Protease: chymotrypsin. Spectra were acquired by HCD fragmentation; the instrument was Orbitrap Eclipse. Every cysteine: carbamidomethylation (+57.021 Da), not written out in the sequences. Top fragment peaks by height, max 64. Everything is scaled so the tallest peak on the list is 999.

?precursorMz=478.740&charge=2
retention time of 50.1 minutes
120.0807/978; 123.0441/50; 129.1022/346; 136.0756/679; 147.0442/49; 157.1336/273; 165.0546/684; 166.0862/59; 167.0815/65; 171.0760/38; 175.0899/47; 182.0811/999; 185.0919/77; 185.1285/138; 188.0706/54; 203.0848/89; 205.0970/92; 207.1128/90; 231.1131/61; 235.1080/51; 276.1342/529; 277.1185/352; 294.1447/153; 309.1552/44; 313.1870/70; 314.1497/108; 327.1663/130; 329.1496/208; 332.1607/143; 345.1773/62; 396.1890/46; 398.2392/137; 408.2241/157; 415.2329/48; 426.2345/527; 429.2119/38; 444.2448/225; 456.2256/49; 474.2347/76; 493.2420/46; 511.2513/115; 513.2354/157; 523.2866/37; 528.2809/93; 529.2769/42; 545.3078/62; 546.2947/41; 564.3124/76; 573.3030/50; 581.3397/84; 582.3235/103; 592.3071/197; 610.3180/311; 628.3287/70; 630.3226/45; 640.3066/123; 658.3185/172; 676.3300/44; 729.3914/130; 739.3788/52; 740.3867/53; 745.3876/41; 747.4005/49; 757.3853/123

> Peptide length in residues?
Number of residues: 8.

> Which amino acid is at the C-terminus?
Y, that is, tyrosine.

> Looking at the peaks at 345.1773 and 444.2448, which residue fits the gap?
Subtraction gives 99.0675, which matches the residue mass of valine (V) (99.0684).

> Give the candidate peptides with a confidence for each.
ESKVPSFY (confidence 0.99)

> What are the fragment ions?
{"182.0811": "y1", "329.1496": "y2", "513.2354": "y4", "345.1773": "b3", "444.2448": "b4", "628.3287": "b6", "327.1663": "b3-H2O", "426.2345": "b4-H2O", "523.2866": "b5-H2O", "610.3180": "b6-H2O", "757.3853": "b7-H2O", "167.0815": "int. PS-H2O", "185.0919": "int. PS", "207.1128": "int. SF-CO", "235.1080": "int. SF", "314.1497": "int. PSF-H2O", "332.1607": "int. PSF", "120.0807": "immonium F", "136.0756": "immonium Y"}

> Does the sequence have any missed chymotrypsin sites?
After F7; 1 in total.

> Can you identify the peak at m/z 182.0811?
At m/z 182.0811 the ion is y1, which denotes the last residue (Y), charge 1+.